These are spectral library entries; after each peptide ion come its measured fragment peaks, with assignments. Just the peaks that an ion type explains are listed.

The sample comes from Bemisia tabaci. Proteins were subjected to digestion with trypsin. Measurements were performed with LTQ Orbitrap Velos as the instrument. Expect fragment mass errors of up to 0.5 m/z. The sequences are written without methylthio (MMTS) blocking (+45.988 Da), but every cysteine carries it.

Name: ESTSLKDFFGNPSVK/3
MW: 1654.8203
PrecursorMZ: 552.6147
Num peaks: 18
374.9 20 y7++
430.4 24 y4
480.8 17 y13+++
500.1 10 b5-H2O
518.2 8 b5
519.3 35 b9-H2O++
528.6 17 b9++
544.0 39 y5
545.1 9 y5 M+1
569.9 32 y10++
601.3 100 y6
602.4 16 y6 M+1
626.3 17 y11++
669.7 13 y12++
720.7 67 y13++
743.3 22 b7-H2O
748.4 27 y7
749.5 12 y7 M+1
Confidence in the match: 0.99